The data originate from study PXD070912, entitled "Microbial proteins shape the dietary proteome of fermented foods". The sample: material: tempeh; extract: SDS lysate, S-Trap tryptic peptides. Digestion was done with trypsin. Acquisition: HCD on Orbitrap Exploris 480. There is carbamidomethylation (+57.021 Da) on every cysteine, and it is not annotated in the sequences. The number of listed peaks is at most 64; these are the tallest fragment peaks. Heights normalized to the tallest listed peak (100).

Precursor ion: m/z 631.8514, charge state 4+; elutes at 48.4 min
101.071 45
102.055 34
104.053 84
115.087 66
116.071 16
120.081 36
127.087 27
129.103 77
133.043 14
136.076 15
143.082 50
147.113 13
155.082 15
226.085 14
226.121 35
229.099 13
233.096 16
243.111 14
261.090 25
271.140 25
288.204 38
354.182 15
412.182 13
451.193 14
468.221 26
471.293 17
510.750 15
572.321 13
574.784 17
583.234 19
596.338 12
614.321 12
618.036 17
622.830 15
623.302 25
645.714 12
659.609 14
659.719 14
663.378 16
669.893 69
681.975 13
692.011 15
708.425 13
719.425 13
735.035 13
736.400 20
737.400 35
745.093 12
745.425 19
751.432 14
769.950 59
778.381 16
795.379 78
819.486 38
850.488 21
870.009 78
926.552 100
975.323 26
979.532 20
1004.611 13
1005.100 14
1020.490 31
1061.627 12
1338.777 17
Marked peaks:
ion	m/z
y16^2	926.552
imm M	104.053
y15^2	870.009
y1-18	129.103
y11^2	669.893
a2	115.087
y13^2	769.950
b2	143.082
imm Q	101.071
y14^2	819.486
imm E	102.055
int(NGV)	271.140
y11	1338.777
y16^3	618.036
y4	471.293
y12^2	719.425
y1	147.113
y19^2	1061.627
y21^4	596.338
Best match: AAMENGVLTVTVPKEEQKKPQVK, probability 99%
Precursor error: +1.4 ppm
Share of listed intensity explained: 48%
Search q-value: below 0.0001